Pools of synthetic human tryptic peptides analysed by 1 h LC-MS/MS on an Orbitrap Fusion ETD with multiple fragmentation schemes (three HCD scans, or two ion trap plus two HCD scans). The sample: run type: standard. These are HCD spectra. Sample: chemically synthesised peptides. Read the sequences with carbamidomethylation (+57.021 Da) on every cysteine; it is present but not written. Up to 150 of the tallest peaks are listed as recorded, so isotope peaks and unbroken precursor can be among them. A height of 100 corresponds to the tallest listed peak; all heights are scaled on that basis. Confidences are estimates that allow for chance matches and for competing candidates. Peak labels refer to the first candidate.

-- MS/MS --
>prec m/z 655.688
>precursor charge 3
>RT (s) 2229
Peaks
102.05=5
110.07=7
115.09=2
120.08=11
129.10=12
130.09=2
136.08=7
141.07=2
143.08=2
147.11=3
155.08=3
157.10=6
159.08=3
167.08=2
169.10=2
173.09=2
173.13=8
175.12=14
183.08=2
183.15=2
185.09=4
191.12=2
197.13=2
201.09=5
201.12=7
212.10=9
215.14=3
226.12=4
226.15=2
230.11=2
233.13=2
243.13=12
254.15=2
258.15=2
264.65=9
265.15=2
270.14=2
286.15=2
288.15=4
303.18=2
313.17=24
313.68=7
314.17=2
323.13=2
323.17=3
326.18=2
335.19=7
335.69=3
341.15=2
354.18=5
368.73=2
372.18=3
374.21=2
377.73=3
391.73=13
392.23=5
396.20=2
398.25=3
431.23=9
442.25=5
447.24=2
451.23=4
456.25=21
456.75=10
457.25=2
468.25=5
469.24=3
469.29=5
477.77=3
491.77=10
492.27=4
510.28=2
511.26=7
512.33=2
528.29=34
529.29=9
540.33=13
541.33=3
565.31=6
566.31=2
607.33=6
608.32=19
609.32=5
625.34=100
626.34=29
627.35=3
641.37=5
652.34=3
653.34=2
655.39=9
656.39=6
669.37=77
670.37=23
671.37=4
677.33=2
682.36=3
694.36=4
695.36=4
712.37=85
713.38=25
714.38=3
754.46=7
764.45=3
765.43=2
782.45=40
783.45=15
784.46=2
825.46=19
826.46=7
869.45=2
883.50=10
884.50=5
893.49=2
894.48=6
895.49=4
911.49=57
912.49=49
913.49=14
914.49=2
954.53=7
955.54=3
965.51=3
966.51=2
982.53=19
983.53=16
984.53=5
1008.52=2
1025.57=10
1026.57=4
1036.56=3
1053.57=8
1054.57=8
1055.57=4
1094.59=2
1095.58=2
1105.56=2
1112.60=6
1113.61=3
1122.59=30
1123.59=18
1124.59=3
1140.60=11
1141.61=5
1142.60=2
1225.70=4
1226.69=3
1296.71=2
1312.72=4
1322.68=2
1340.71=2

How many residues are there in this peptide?
The peptide is 19 residues long.

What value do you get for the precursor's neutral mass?
1964.042 Da, i.e. (m/z − 1.00728) × 3.

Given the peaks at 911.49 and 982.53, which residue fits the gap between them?
Observed 71.04, residue mass 71.04, matched to alanine (A).

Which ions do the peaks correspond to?
175.12 y_1 +R, 303.18 y_2 +Q, 374.21 y_3 +A, 431.23 y_4 +G, 528.29 y_5 +P, 264.65 y_5²⁺, 625.34 y_6 +P, 313.17 y_6²⁺, 712.37 y_7 +S, 825.46 y_8 +L, 398.25 b_3 +RQL, 469.29 b_4 +A, 540.33 b_5 +A, 669.37 b_6 +E, 335.19 b_6²⁺, 782.45 b_7 +L, 391.73 b_7²⁺, 911.49 b_8 +E, 456.25 b_8²⁺, 982.53 b_9 +A, 491.77 b_9²⁺, 1053.57 b_10 +A, 1140.60 b_11 +S, 1340.71 b_13 +LS, 286.15 y_2-NH3, 511.26 y_5-NH3, 608.32 y_6-NH3, 694.36 y_7-H2O, 191.12 b_3-NH3²⁺, 652.34 b_6-NH3, 326.18 b_6-H2O²⁺, 764.45 b_7-H2O, 893.49 b_8-H2O, 447.24 b_8-H2O²⁺, 965.51 b_9-NH3, 1122.59 b_11-H2O, 512.33 a_5, 641.37 a_6, 754.46 a_7, 883.50 a_8, 954.53 a_9, 1025.57 a_10, 1112.60 a_11, 1312.72 a_13, 115.09 internal AA-CO, 141.07 internal AS-H2O, 143.08 internal AA, 155.08 internal PG, 157.10 internal SP-CO, 159.08 internal AS, 167.08 internal SP-H2O, 173.09 internal AE-CO, 173.13 internal SL-CO, 183.08 internal AE-H2O, 185.09 internal SP, 201.09 internal AE, 201.12 internal SL, 212.10 internal AAS-H2O, 215.14 internal EL-CO, 226.12 internal PGA, 230.11 internal AAS, 243.13 internal EL, 270.14 internal SLS-H2O, 288.15 internal SLS, 314.17 internal AEL, 323.17 internal PPGA, 354.18 internal PGAQ, 451.23 internal PPGAQ, 102.05 immonium E, 265.15 y_5²⁺ 13C, 313.68 y_6²⁺ 13C, 335.69 b_6²⁺ 13C, 392.23 b_7²⁺ 13C, 456.75 b_8²⁺ 13C, 457.25 b_8²⁺ 13C2, 492.27 b_9²⁺ 13C, 529.29 y_5 13C, 541.33 b_5 13C, 609.32 y_6-NH3 13C, 626.34 y_6 13C, 627.35 y_6 13C2, 653.34 b_6-NH3 13C, 670.37 b_6 13C, 671.37 b_6 13C2, 713.38 y_7 13C, 714.38 y_7 13C2, 783.45 b_7 13C, 784.46 b_7 13C2, 826.46 y_8 13C, 884.50 a_8 13C, 912.49 b_8 13C, 913.49 b_8 13C2, 914.49 b_8 13C3, 955.54 a_9 13C, 966.51 b_9-NH3 13C, 983.53 b_9 13C, 984.53 b_9 13C2, 1054.57 b_10 13C, 1055.57 b_10 13C2, 1113.61 a_11 13C, 1123.59 b_11-H2O 13C, 1124.59 b_11-H2O 13C2, 1141.61 b_11 13C, 1142.60 b_11 13C2

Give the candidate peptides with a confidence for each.
  RQLAAELEAASLSPPGAQR (near certain, 99%)

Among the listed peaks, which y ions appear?
y1, y2, y3, y4, y5, y6, y7 and y8.

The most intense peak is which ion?
m/z 625.34, ion y_6, the last 6 residues (PPGAQR), charge 1+.

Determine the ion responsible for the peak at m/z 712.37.
m/z 712.37 represents y_7, namely the last 7 residues (SPPGAQR), charge 1+.

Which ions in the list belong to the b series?
b3, b4, b5, b6, b7, b8, b9, b10, b11 and b13.